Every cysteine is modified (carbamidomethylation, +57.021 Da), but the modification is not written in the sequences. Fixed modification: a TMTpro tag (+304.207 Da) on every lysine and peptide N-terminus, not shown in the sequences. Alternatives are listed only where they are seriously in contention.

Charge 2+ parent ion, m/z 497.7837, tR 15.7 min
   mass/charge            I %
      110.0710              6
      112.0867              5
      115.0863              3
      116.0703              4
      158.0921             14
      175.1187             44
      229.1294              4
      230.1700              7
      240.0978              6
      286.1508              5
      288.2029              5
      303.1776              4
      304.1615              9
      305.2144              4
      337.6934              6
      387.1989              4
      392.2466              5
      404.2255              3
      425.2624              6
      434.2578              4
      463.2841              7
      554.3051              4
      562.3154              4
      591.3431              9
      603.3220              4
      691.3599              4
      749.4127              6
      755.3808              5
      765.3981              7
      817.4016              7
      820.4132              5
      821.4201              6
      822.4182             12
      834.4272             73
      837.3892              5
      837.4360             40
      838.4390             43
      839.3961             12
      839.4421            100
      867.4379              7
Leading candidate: SAQTGAR
Probability: 0.99
Formula: C34[13C]7H72N12[15N]2O14
Monoisotopic mass: 993.5528 Da
Explained intensity: 23%
Backbone bonds with an ion: 6 of 6
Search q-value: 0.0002
Observed mass: 993.553 Da
Annotated peaks: 175.1187 y1, 303.1776 y3, 404.2255 y4, 603.3220 y6, 392.2466 b1, 463.2841 b2, 591.3431 b3, 749.4127 b5, 158.0921 y1-NH3, 229.1294 y2-NH3, 286.1508 y3-NH3, 387.1989 y4-NH3, 112.0867 R-NH3 immonium, 305.2144 whole tag

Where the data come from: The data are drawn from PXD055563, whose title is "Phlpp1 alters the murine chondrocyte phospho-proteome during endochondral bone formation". The origin of the sample is Mus musculus. Sample details: material: chondrocytes; extract: total protein (unenriched); fraction: 05. The peptides come from proteins digested with trypsin. The data come from Orbitrap Fusion Lumos.